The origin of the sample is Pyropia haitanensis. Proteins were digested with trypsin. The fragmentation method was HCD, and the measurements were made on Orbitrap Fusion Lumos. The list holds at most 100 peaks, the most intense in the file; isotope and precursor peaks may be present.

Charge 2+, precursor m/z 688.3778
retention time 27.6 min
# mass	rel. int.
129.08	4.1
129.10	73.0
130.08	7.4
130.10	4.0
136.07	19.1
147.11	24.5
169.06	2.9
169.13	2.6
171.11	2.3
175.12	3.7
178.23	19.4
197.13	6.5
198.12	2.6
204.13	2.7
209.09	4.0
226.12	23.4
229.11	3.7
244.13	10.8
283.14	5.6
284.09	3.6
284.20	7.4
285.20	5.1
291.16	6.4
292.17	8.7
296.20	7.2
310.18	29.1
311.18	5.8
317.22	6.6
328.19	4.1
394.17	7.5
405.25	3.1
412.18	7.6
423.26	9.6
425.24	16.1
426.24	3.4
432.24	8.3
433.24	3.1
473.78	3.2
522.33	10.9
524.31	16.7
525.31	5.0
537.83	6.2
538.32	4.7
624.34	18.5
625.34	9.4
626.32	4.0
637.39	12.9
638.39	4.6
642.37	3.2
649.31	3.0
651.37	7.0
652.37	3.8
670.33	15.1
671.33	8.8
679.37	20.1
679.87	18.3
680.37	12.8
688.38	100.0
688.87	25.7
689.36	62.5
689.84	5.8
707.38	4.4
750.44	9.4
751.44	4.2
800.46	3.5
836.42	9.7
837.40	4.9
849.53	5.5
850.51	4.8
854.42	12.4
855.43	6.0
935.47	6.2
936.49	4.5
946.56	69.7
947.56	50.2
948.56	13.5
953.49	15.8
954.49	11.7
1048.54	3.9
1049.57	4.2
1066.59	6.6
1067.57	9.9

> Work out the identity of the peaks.
147.11 y1 | 310.18 y2 | 423.26 y3 | 522.33 y4 | 651.37 y5 | 750.44 y6 | 946.56 y8 | 473.78 y8^2 | 537.83 y9^2 | 626.32 b6 | 854.42 b8 | 953.49 b9 | 1066.59 b10 | 129.10 y1-H2O | 130.08 y1-NH3 | 292.17 y2-H2O | 405.25 y3-H2O | 169.06 b2-H2O | 284.09 b3-H2O | 412.18 b4-H2O | 707.38 b7-H2O | 836.42 b8-H2O | 837.40 b8-NH3 | 935.47 b9-H2O | 1049.57 b10-NH3 | 679.37 prec-H2O^2 | 244.13 internal DK | 296.20 internal PVV | 425.24 internal PVVE | 637.39 internal PVVEVL | 136.07 Y immonium | 130.10 y1-H2O 13C | 311.18 y2 13C | 638.39 internal PVVEVL 13C | 679.87 prec-H2O^2 13C | 680.37 prec-H2O^2 13C2 | 751.44 y6 13C | 855.43 b8 13C | 947.56 y8 13C | 948.56 y8 13C2 | 954.49 b9 13C

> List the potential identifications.
EGDKPVVEVLYK
Probability: 99%

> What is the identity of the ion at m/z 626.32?
m/z 626.32 is due to b6, that is, the first 6 residues (EGDKPV), charge 1+.

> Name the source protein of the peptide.
Heat shock protein 70-1 (HSP70-1, V9VF30), residues 104 to 115.

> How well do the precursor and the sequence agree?
Taking 688.3770 as the calculated m/z, the error equals +1.1 ppm.

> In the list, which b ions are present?
b6, b8, b9 and b10.